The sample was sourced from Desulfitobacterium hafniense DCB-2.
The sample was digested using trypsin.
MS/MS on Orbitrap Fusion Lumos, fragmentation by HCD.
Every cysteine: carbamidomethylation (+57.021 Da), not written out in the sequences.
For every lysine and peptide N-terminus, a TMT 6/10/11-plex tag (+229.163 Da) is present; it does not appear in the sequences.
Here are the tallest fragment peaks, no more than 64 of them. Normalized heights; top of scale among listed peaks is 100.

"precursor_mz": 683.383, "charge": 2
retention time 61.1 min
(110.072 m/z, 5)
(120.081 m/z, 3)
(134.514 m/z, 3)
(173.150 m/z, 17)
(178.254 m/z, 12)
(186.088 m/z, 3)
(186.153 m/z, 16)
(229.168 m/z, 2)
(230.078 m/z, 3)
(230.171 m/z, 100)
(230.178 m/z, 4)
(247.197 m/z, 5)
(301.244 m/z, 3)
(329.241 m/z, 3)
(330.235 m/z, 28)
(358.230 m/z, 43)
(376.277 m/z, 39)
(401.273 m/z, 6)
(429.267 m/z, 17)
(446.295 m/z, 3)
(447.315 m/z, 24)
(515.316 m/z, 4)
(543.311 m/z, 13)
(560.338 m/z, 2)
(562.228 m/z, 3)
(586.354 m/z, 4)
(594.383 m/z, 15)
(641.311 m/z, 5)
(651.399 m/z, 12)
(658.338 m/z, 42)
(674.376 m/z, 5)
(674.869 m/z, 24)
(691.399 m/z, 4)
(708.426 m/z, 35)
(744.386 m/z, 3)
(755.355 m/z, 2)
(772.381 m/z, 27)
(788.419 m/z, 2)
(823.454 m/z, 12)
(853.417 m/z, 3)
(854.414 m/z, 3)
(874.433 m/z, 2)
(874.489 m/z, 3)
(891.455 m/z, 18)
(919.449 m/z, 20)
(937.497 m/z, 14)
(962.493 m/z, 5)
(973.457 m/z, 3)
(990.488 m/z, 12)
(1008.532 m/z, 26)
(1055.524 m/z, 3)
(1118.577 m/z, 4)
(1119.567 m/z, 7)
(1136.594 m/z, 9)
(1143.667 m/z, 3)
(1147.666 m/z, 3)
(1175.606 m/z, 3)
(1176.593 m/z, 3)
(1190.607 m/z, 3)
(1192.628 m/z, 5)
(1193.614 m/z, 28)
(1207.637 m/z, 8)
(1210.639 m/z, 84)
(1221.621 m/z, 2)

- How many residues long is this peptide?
  Residue count: 8.

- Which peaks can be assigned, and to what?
  120.081 (imm(F)), 186.088 (AN internal), 230.078 (ND internal), 230.171 (intact tag), 330.235 (a1), 358.230 (b1), 376.277 (y1), 401.273 (a2), 429.267 (b2), 447.315 (y2), 515.316 (a3), 543.311 (b3), 594.383 (y3), 641.311 (b4-NH3), 658.338 (b4), 674.376 (prec-H2O^2), 674.869 (prec-NH3^2), 691.399 (y4-NH3), 708.426 (y4), 744.386 (a5), 755.355 (b5-NH3), 772.381 (b5), 823.454 (y5), 891.455 (a6), 919.449 (b6), 937.497 (y6), 962.493 (a7), 973.457 (b7-NH3), 990.488 (b7), 1008.532 (y7)

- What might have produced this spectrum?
  QANDNFAK (99%)

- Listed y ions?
  y1, y2, y3, y4, y5, y6 and y7.

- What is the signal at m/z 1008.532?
  m/z 1008.532 is identified as y7, representing the last 7 residues (ANDNFAK), charge 1+.

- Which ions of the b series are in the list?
  b1, b2, b3, b4, b5, b6 and b7.

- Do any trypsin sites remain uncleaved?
  Count: 0.